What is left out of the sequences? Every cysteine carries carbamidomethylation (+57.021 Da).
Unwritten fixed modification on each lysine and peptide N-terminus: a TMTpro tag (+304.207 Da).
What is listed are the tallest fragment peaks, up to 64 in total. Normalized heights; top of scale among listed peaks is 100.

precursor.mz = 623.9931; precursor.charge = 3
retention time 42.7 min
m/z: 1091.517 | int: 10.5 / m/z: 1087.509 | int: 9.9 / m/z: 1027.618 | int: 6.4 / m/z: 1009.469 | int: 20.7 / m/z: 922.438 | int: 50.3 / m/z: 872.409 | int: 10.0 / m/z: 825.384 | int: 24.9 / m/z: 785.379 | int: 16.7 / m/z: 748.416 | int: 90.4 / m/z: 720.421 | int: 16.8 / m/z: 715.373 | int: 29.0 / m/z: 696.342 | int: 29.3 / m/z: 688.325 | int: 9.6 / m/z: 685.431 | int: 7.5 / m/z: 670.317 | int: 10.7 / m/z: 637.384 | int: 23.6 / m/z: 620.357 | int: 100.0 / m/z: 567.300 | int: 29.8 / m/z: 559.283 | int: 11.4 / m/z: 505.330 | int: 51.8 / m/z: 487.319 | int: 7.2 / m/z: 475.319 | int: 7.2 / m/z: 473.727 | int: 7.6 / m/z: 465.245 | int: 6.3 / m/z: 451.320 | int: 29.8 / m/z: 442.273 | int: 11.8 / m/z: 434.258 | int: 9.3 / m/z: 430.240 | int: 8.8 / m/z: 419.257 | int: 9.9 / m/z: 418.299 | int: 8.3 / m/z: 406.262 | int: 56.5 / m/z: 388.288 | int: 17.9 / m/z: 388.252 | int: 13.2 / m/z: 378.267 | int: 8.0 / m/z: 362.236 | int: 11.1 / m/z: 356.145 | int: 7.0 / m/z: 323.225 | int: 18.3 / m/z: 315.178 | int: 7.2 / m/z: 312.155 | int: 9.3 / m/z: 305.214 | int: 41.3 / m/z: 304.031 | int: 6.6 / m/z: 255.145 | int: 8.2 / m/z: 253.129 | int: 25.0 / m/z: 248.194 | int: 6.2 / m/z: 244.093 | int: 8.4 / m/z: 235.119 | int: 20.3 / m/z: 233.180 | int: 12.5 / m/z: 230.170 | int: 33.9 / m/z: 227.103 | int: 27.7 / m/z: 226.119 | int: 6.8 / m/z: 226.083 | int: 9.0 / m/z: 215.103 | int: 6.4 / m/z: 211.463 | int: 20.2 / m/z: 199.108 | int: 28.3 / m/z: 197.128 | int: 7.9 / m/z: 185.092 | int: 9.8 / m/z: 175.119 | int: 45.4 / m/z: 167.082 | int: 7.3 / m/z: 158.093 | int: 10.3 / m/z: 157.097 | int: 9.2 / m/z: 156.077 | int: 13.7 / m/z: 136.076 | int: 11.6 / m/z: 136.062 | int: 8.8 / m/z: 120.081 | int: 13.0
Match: TVDQISPEEGTRPH, 99%
Chemical formula: C73[13C]7H129N21[15N]2O28 | Calculated mass: 1868.9553 Da | Precursor mass error: +1.2 ppm | Matched intensity: 58% | Backbone bonds with an ion: 11 of 13 | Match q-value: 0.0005 | Source protein: Selenocysteine lyase (Scly, Q68FT9) | Position in protein: 112-125 | Organism: Rattus norvegicus | Observed mass: 1868.957 Da | Specificity: one end was not made by the enzyme
Fragment ions:
- y1, 156.077
- int(SP-CO), 157.097
- int(SP-H2O), 167.082
- int(SP), 185.092
- int(PE-CO), 199.108
- int(VD), 215.103
- int(PE), 227.103
- y2-H2O, 235.119
- int(DQ), 244.093
- y2, 253.129
- tag ion, 305.214
- int(GTR), 315.178
- int(PEE), 356.145
- a1, 378.267
- b1, 406.262
- b2-H2O, 487.319
- b2, 505.330
- y5, 567.300
- b3, 620.357
- int(PEEGTR), 670.317
- y6, 696.342
- a4, 720.421
- b4, 748.416
- y7, 825.384
- y8, 922.438
- y9, 1009.469

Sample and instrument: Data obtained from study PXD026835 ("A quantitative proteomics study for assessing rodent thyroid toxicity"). Taxonomy: Rattus norvegicus. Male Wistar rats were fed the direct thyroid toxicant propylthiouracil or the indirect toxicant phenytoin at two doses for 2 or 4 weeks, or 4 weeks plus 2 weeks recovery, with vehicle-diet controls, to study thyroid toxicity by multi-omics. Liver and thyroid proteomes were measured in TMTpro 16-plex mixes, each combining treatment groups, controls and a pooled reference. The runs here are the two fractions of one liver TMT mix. Sample details: strain: Wistar (RjHan:WI), male; material: liver; fraction: 2. enzyme=trypsin. Fragmentation was carried out by HCD, with Q Exactive HF as the instrument.